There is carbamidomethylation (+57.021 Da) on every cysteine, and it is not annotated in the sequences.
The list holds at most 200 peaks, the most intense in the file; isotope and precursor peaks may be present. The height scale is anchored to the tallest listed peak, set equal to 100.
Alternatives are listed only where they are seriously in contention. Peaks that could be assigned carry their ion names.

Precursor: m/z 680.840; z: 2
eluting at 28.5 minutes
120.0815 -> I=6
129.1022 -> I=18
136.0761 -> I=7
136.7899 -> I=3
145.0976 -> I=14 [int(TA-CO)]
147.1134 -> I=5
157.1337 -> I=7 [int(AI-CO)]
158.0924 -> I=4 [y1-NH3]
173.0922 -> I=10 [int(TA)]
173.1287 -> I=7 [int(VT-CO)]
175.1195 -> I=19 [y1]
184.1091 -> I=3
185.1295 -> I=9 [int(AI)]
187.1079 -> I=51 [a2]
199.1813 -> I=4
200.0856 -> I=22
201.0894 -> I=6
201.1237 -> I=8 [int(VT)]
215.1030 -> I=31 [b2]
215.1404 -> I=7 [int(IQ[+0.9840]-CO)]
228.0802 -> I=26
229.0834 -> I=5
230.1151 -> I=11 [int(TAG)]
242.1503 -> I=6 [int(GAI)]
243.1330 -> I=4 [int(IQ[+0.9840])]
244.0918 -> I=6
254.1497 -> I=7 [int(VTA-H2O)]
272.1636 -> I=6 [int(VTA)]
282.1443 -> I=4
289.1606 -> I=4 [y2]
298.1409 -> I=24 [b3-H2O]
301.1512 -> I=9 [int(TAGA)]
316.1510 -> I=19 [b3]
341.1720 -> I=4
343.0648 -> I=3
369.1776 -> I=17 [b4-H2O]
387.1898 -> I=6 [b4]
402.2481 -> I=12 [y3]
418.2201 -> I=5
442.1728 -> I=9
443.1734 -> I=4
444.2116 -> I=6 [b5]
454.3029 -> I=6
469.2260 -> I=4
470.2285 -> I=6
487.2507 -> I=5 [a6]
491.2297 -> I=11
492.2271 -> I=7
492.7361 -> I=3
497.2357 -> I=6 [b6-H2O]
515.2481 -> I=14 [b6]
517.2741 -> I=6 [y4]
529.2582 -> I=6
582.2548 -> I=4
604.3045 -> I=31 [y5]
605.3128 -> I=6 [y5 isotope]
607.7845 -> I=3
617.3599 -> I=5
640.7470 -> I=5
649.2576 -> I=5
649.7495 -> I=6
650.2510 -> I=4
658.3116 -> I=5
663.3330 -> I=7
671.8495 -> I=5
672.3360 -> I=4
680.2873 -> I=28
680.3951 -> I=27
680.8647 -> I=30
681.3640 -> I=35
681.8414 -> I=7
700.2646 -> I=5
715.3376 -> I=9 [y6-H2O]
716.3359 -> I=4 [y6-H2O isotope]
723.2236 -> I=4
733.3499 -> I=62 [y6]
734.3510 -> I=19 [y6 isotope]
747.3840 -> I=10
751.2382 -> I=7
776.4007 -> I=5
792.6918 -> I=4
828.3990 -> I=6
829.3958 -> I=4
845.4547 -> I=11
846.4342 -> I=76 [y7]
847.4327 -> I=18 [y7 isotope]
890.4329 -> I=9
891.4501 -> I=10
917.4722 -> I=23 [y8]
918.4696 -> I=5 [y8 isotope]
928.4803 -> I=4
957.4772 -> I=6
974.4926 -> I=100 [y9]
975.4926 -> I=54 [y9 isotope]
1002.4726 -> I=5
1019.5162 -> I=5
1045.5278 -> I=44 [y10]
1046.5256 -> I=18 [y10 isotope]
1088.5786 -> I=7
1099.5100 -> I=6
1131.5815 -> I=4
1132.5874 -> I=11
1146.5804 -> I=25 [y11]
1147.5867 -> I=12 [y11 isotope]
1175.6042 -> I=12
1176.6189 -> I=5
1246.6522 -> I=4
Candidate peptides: {"DVTAGAIQ[+0.9840]SDLNR": 0.99}
Modified residues: deamidation on Q8
Chemical formula: C55H93N17O23
Calculated mass: 1359.6630 Da
Explained intensity: 62%
Bond coverage: 11 of 12
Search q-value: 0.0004
Residues whose order the peaks leave open: D1-V2

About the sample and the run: Proteins were proteolysed with trypsin. Spectra were recorded on LTQ Orbitrap Elite using HCD fragmentation.